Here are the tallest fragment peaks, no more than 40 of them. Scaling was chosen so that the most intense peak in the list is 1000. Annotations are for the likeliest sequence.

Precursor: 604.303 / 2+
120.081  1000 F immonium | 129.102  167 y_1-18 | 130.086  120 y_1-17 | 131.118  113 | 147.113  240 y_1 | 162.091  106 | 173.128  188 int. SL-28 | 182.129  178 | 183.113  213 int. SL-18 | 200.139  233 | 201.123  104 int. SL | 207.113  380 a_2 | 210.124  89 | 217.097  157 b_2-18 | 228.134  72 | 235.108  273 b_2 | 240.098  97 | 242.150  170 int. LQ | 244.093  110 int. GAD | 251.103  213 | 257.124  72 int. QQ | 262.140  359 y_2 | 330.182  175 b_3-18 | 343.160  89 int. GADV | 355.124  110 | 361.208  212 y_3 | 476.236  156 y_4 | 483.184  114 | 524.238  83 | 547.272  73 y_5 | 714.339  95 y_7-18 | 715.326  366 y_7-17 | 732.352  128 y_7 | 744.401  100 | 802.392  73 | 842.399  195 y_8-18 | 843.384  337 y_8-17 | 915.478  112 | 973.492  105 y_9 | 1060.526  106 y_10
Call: FSLQQGADVDK
Reliability: 0.99
Calculated monoisotopic mass: 1206.5881 Da; Cleavages seen: 8 of 10; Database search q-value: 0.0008; From protein: COP9 signalosome complex subunit 3 (LOC118263240, A0A2H1VGU3); Protein positions: 66-76; Protein's organism: Spodoptera frugiperda; Residues the ladder does not order: L3-Q4, Q5-G6

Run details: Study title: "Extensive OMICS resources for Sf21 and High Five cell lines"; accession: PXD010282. Species in the dataset: Spodoptera frugiperda and Trichoplusia ni. Experimental condition: strain: Sf21; material: cells; extract: tryptic peptides, high pH reversed-phase prefractionated; method: MaxQuant Andromeda peak list, HCD FTMS. The protease here was trypsin. Fragments with a clear isotope pattern were recalculated as singly charged ions.